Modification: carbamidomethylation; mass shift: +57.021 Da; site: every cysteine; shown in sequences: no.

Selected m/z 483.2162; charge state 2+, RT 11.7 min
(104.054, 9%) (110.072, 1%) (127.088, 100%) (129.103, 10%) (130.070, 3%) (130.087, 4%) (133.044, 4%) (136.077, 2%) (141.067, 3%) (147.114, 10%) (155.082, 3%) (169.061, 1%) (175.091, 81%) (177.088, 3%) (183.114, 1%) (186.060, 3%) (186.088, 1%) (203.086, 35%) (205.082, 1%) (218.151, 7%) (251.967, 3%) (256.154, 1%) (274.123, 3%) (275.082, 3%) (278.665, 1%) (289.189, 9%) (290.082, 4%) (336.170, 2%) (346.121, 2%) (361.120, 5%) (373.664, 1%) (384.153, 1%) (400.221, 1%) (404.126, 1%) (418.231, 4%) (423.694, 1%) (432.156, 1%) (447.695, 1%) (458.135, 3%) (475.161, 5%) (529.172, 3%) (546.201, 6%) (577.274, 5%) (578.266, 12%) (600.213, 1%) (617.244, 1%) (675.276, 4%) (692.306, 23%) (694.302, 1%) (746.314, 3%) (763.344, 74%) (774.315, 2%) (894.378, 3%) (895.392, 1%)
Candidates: {"AMANCQ(deam)AAK": "very high"}
Modified residues: deamidation on Q6
Error: +7.5 ppm
Intensity explained: 68%
Bond coverage: 8 of 8
From protein: Fructose-bisphosphate aldolase B (ALDOB, P05062)
Residues: 332-340
Taxon: Homo sapiens
Precursor neutral mass: 964.418 Da
Residues the ladder does not order: none
Fragment annotation:
(104.054, 9%)[imm M] (110.072, 1%)[?] (127.088, 100%)[?] (129.103, 10%)[y1-H2O] (130.070, 3%)[?] (130.087, 4%)[y1-NH3] (133.044, 4%)[imm C(cam)] (136.077, 2%)[?] (141.067, 3%)[?] (147.114, 10%)[y1] (155.082, 3%)[?] (169.061, 1%)[?] (175.091, 81%)[a2] (177.088, 3%)[?] (183.114, 1%)[?] (186.060, 3%)[?] (186.088, 1%)[internal AN] (203.086, 35%)[b2] (205.082, 1%)[?] (218.151, 7%)[y2] (251.967, 3%)[?] (256.154, 1%)[?] (274.123, 3%)[b3] (275.082, 3%)[internal NC] (278.665, 1%)[?] (289.189, 9%)[y3] (290.082, 4%)[internal CQ(deam)] (336.170, 2%)[?] (346.121, 2%)[internal ANC] (361.120, 5%)[internal CQ(deam)A] (373.664, 1%)[y7-NH3++] (384.153, 1%)[?] (400.221, 1%)[y4-H2O] (404.126, 1%)[internal NCQ(deam)] (418.231, 4%)[y4] (423.694, 1%)[?] (432.156, 1%)[internal CQ(deam)AA] (447.695, 1%)[y8++] (458.135, 3%)[?] (475.161, 5%)[internal ANCQ(deam)] (529.172, 3%)[?] (546.201, 6%)[?] (577.274, 5%)[?] (578.266, 12%)[y5] (600.213, 1%)[?] (617.244, 1%)[?] (675.276, 4%)[y6-NH3] (692.306, 23%)[y6] (694.302, 1%)[?] (746.314, 3%)[y7-NH3] (763.344, 74%)[y7] (774.315, 2%)[?] (894.378, 3%)[y8] (895.392, 1%)[?]

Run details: Material from Homo sapiens was analysed. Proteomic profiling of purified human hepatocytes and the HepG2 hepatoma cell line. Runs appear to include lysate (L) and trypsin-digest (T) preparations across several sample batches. The sample: method: Q Exactive, LC-MS/MS. The protease here was trypsin. The technique used to fragment the peptides was HCD.